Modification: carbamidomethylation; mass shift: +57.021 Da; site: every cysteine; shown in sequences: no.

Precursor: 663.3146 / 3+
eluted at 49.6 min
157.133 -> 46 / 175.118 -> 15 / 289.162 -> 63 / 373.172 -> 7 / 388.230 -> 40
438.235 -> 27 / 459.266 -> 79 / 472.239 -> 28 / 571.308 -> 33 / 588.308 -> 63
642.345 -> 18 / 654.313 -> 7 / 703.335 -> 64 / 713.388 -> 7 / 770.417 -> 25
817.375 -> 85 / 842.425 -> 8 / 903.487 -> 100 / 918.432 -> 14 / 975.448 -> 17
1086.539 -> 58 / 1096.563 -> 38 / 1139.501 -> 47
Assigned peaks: y1 at 175.118, y2 at 289.162, y3 at 388.230, y4 at 459.266, y5 at 588.308, y6 at 703.335, y7 at 817.375, y8 at 918.432, y9 at 975.448, b3 at 373.172, b4 at 472.239, b5 at 571.308, b6 at 642.345, b7 at 713.388, b8 at 842.425
Sequence: DKEVVAAEGNGTNDEAVNR (0.99)
Molecular formula: C79H130N26O34
Monoisotopic mass: 1986.9243 Da
Mass error: -1.2 ppm
Matched intensity: 61%
Bond coverage: 15 of 18
Protein's organism: Pseudomonas putida
Measured neutral mass: 1986.922 Da

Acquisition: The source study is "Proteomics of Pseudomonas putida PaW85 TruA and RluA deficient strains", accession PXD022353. Species sampled: Pseudomonas putida KT2440. Protease used: trypsin. Source instrument: LTQ Orbitrap XL.